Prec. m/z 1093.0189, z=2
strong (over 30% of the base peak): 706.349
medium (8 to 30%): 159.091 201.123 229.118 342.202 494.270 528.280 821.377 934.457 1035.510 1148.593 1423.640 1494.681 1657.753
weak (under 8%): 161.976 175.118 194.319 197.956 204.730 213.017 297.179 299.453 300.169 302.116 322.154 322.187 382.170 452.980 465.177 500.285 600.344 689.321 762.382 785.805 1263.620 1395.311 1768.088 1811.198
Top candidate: DLLWYAC(+57.02)DLTLDPDTAFR (prob. 99%)
Modifications: carbamidomethylation on C7; Calculated monoisotopic mass: 2184.0198 Da; Error: +1.6 ppm; Intensity explained: 87%; Organism: Sparus aurata
Fragment ions:
mz,ion
175.118,y1
322.187,y2
494.270,y4
706.349,y6
821.377,y7
934.457,y8
1035.510,y9
1148.593,y10
1263.620,y11
1423.640,y12
1494.681,y13
1657.753,y14
229.118,b2
342.202,b3
528.280,b4
762.382,b6
689.321,y6-NH3
201.123,a2
500.285,a4
300.169,LW internal
159.091,imm W

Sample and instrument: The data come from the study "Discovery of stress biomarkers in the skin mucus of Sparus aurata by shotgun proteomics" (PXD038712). Sampled organism(s): Sparus aurata. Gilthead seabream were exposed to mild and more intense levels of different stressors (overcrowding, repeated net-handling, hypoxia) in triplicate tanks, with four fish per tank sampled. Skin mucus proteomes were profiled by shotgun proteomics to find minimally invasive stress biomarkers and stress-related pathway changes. Conditions of this sample: material: skin mucus; treatment: hypoxia. The peptides result from digestion with trypsin. Recorded on Q Exactive.